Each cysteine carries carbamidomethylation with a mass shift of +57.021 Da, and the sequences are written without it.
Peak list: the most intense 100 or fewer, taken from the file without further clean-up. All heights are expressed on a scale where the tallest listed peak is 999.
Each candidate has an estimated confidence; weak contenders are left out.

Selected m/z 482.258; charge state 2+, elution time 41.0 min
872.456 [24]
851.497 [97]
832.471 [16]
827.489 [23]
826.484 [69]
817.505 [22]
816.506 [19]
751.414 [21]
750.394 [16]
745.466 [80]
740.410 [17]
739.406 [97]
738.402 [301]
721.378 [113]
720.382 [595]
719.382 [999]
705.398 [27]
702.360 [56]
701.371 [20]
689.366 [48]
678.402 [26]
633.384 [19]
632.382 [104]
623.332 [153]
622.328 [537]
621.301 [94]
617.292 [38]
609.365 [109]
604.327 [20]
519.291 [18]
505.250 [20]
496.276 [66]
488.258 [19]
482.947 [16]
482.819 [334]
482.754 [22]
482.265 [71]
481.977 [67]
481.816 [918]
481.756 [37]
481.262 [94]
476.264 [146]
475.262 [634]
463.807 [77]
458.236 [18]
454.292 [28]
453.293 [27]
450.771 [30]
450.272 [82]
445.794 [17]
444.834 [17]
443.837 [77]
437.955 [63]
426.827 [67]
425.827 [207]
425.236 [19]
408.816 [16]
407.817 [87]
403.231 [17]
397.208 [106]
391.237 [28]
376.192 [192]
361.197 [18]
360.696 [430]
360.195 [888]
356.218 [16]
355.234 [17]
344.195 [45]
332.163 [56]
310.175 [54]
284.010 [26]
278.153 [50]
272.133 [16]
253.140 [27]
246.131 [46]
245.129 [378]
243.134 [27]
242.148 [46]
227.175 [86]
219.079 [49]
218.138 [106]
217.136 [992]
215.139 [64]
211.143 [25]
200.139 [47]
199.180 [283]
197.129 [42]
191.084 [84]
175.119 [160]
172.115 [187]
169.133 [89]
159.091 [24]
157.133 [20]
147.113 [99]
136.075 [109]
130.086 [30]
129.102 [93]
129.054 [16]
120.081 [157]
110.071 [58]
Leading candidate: MLPFVSNR (0.99)
Calculated mass: 962.5008 Da
Neutral mass: 962.501 Da
Stretches of unproven order: S6-N7
Annotated peaks: y1 = 175.12; y3 = 376.19; y4 = 475.26; y5 = 622.33; y6 = 719.38; y6^2+ = 360.20; y7 = 832.47; b2 = 245.13; y2-NH3 = 272.13; y4-NH3 = 458.24; y5-H2O = 604.33; y6-H2O = 701.37; y6-NH3 = 702.36; a2 = 217.14; int. LP = 211.14; int. PFV = 344.20; F immonium = 120.08; a2 M+1 = 218.14; b2 M+1 = 246.13; y6^2+ M+1 = 360.70; y6^2+ M+2 = 361.20; y4 M+1 = 476.26; y5 M+1 = 623.33; y6 M+1 = 720.38

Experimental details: The sample was sourced from Homo sapiens. Fragmentation was done with HCD.